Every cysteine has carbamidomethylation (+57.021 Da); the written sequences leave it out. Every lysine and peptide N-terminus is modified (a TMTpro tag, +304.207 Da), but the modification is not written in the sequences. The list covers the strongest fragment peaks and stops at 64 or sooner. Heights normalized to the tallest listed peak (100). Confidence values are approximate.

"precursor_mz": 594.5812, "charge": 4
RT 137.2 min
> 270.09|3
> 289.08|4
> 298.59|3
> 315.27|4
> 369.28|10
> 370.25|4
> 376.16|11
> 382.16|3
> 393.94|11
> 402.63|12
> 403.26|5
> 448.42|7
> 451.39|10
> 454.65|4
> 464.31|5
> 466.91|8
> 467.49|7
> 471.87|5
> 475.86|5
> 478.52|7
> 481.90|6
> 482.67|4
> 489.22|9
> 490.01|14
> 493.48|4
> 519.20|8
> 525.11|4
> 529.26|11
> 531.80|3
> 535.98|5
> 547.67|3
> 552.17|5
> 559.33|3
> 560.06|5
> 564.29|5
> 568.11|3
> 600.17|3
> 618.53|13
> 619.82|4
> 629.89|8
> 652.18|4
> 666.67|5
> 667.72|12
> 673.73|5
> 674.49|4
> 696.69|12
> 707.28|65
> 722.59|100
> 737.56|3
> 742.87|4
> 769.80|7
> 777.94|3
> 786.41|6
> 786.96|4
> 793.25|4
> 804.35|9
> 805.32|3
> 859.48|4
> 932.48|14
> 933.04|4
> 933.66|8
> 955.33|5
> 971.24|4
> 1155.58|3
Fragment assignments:
289.08,y3 +GGR
376.16,y4 +S
489.22,y5 +L
454.65,y8++ +QQY
673.73,y12++
722.59,y13++ +P
804.35,b4
402.63,b4++
932.48,b5 +Q
466.91,b5++
805.32,b4 iso1
Matches:
- IISWQPPEVIQQYLSGGR (very high)
Modifications: only the fixed ones; Chemical formula: C103[13C]7H172N26[15N]2O30; Share of listed intensity explained: 33%; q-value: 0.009; Source protein: SEC14-like protein 2 (Sec14l2, Q99J08); Residues: 71-88; Taxon: Mus musculus; Neutral mass: 2374.296 Da

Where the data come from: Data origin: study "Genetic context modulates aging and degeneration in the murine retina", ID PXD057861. Derived from Mus musculus. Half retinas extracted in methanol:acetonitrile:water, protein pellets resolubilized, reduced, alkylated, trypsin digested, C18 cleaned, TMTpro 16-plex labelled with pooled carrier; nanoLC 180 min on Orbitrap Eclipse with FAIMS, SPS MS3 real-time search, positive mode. Sample details: material: retina; mixed conditions: nine mouse strains at 4, 12 and 18 months, both sexes, plus pooled carrier channel. Peptides were produced with trypsin as the protease. MS instrument: Orbitrap Eclipse | fragmentation: CID. Fragment masses are of low resolution, good to about 0.5 m/z.